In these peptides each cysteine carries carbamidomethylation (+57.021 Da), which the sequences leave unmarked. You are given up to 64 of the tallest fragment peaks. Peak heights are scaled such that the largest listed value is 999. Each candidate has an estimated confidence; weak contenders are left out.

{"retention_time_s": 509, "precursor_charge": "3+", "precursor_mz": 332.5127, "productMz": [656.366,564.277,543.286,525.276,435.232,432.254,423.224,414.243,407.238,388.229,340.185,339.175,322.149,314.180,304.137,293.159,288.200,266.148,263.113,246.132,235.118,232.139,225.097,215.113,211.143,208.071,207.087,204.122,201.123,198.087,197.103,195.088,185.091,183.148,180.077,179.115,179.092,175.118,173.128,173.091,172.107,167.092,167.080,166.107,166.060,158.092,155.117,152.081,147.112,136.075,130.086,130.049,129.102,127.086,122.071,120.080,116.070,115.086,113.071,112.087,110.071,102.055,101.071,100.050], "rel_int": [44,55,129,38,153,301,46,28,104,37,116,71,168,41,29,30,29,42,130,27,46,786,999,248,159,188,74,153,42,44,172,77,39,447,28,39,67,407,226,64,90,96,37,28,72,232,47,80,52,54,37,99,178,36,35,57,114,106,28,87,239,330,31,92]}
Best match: SHPIETVGR, probability 0.99
Formula: C42H70N14O14; Calculated monoisotopic mass: 994.5196 Da; Precursor mass error: -3.3 ppm; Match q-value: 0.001; Stretches of unproven order: S1-H2
Annotated peaks:
immonium E	102.055
immonium H	110.071
immonium R-NH3	112.087
y1-NH3	158.092
y3++	166.107
TV-CO internal	173.128
y1	175.118
PI-CO internal	183.148
a2	197.103
TV internal	201.123
b2-H2O	207.087
PI internal	211.143
y2-NH3	215.113
b2	225.097
y2	232.139
HP internal	235.118
b3-H2O	304.137
y3-NH3	314.180
b3	322.149
PIE internal	340.185
a4	407.238
y4-H2O	414.243
y4	432.254
b4	435.232
y5-H2O	543.286
b5	564.277
y6-H2O	656.366

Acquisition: Digestion of the proteins employed trypsin. Instrument: Q Exactive HF (fragmentation by HCD).